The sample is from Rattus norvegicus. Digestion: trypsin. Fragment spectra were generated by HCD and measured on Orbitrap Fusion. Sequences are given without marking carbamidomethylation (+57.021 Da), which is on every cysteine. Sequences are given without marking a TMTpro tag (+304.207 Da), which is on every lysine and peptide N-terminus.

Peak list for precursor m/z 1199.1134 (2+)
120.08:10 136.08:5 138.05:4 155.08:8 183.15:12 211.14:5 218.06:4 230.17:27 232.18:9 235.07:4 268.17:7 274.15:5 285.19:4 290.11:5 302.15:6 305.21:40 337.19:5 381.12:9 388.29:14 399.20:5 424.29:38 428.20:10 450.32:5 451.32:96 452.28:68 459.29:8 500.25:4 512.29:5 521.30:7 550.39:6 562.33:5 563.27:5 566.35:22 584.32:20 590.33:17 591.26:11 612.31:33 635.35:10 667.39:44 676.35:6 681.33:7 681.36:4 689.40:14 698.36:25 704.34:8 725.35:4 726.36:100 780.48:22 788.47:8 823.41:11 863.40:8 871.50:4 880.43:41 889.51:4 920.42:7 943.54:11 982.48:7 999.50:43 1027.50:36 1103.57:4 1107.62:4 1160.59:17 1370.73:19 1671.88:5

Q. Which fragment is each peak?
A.
- y1 +K, 451.32
- y2 +D, 566.35
- y3 +T, 667.39
- y4 +I, 780.48
- y5 +Y, 943.54
- y6 +C, 1103.57
- y7 +G, 1160.59
- y9 +PI, 1370.73
- y12 +PGF, 1671.88
- b1 +F, 452.28
- b2 +C, 612.31
- b3 +N, 726.36
- b4 +P, 823.41
- b5 +G, 880.43
- b6 +F, 1027.50
- b5-NH3, 863.40
- a1, 424.29
- a2, 584.32
- a3, 698.36
- a6, 999.50
- internal PG, 155.08
- internal PI-CO, 183.15
- internal PI, 211.14
- internal GC, 218.06
- internal PIG, 268.17
- internal PGF, 302.15
- internal GCY, 381.12
- internal PGFP, 399.20
- internal PIGC, 428.20
- internal PGFPI, 512.29
- internal PIGCY, 591.26
- internal PIGCYI, 704.34
- imm F, 120.08
- imm Y, 136.08
- whole tag, 305.21

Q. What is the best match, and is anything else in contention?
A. FCNPGFPIGCYITDK
Conf.: 0.99

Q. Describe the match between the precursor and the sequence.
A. With a calculated m/z of 1199.1150, the error comes to -1.3 ppm.

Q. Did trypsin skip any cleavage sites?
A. No missed cleavages.

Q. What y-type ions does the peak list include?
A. y1, y2, y3, y4, y5, y6, y7, y9 and y12.

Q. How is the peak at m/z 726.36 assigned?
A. m/z 726.36, ion b3, the first 3 residues (FCN), charge 1+.